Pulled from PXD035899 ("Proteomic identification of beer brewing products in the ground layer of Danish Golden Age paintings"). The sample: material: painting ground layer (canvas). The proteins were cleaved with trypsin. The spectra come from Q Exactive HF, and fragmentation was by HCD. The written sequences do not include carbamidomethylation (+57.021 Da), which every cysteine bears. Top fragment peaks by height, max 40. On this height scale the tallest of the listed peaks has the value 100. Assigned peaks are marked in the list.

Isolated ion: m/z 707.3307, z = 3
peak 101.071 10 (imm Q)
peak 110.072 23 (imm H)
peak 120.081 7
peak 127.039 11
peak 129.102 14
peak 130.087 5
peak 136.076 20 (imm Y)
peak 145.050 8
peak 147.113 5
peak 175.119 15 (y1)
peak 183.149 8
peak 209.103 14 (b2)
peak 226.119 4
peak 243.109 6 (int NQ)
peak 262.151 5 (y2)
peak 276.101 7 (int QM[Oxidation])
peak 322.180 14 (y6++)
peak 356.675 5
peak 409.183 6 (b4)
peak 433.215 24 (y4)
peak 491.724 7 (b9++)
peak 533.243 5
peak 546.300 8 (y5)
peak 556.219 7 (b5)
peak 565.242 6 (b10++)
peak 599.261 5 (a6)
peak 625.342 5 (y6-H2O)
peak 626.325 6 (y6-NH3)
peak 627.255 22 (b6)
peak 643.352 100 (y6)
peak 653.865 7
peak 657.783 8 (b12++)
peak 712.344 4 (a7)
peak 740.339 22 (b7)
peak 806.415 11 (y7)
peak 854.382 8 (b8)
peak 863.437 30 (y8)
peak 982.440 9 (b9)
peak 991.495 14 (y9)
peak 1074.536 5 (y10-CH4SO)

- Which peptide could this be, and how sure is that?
  HAAEM[Oxidation]AINQM[Oxidation]QGYPIGNSR
Estimated confidence: 99%

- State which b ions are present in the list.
  b2, b4, b5, b6, b7, b8, b9, b10 and b12.